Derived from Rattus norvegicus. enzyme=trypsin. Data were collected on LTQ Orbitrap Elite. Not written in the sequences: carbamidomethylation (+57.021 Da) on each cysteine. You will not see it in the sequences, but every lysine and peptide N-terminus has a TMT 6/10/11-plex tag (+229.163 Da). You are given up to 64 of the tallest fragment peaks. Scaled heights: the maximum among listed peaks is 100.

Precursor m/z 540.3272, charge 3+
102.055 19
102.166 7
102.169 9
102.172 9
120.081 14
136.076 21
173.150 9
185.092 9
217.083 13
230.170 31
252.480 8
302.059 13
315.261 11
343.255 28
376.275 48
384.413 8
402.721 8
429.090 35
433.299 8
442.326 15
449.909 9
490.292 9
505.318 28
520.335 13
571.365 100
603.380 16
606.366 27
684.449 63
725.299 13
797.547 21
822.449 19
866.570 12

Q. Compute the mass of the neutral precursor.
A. In daltons, 1617.960, from (m/z − 1.00728) × 3.

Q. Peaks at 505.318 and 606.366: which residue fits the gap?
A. A difference of 101.048 is observed; it matches threonine (T), residue mass 101.048.

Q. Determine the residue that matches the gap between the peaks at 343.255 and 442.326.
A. Spacing 99.071 -> valine (V), residue mass 99.068.

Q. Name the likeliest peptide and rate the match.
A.
1) IVELLSETEK [99%]

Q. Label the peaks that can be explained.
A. 102.055 -> E immonium | 217.083 -> int SE | 230.170 -> intact tag | 315.261 -> a1 | 343.255 -> b1 | 376.275 -> y1 | 402.721 -> y5-H2O^2+ | 442.326 -> b2 | 505.318 -> y2 | 571.365 -> b3 | 606.366 -> y3 | 684.449 -> b4

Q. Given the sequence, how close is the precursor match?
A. The calculated m/z equals 540.3271; accordingly, the error equals +0.2 ppm.

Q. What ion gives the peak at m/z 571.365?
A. For m/z 571.365, the assignment is b3: the first 3 residues (IVE), charge 1+.